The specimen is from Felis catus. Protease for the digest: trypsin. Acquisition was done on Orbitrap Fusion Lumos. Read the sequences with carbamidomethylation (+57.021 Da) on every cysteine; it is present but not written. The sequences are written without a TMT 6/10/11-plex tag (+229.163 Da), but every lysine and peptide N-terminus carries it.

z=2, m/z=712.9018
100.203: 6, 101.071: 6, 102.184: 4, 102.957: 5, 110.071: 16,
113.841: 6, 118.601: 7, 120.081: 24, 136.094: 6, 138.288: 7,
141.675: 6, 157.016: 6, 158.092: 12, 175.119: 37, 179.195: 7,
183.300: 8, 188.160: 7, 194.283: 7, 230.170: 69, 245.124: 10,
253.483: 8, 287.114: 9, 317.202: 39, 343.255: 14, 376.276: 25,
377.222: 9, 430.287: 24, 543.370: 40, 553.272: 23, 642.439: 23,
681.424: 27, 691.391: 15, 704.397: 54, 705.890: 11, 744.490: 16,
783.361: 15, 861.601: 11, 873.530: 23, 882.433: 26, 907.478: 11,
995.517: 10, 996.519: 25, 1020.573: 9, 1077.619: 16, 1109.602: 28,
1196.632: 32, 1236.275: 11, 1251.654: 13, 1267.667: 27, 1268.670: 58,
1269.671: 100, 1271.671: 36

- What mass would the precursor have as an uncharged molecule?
  It comes to 1423.789 Da, via (m/z − 1.00728) × 2.

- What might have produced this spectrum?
  SLLVTEFGSSR (confidence 99%)

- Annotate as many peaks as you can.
  Imm-F at 120.081, y1-NH3 at 158.092, y1 at 175.119, tag ion at 230.170, y2-NH3 at 245.124, b1 at 317.202, b2 at 430.287, b3 at 543.370, y5 at 553.272, b4 at 642.439, y7 at 783.361, y8 at 882.433, y9 at 995.517

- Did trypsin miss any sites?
  There are none.

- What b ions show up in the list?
  b1, b2, b3 and b4.